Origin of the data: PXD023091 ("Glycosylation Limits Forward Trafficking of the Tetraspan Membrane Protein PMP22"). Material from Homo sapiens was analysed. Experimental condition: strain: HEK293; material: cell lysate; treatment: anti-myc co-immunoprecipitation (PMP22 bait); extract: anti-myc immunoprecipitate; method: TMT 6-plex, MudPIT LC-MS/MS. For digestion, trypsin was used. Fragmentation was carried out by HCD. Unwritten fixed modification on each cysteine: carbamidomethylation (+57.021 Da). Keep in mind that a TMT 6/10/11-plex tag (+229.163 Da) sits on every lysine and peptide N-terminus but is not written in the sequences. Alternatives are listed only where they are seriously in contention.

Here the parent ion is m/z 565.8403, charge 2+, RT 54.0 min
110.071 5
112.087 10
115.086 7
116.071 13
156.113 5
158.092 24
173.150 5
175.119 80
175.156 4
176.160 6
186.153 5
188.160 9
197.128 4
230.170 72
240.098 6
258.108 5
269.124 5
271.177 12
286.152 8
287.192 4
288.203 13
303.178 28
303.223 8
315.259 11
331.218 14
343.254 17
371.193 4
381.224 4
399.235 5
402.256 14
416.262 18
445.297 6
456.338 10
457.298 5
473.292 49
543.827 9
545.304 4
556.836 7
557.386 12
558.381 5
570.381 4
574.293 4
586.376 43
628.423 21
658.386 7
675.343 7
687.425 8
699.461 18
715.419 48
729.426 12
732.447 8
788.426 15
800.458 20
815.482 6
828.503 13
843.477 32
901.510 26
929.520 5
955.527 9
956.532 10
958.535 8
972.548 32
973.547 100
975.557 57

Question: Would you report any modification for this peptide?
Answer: No, none.

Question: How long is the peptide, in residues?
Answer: A total of 8 residues.

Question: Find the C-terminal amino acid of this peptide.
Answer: It is arginine (R).

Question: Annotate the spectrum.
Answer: 112.09 = imm. R-NH3, 158.09 = y1-NH3+, 175.12 = y1+, 230.17 = tag ion, 271.18 = y2-NH3+, 288.20 = y2+, 303.22 = a1+, 331.22 = b1+, 371.19 = internal LEQ, 399.24 = y3-NH3+, 402.26 = b2+, 416.26 = y3+, 445.30 = a3+, 473.29 = b3+, 545.30 = y4+, 556.84 = parent-H2O++, 558.38 = a4+, 586.38 = b4+, 658.39 = y5+, 687.43 = a5+, 715.42 = b5+, 729.43 = y6+, 800.46 = y7+, 815.48 = a6+, 843.48 = b6+

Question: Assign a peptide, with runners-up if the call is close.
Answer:
- TAALEQLR | 99%

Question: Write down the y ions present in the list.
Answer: y1, y2, y3, y4, y5, y6 and y7.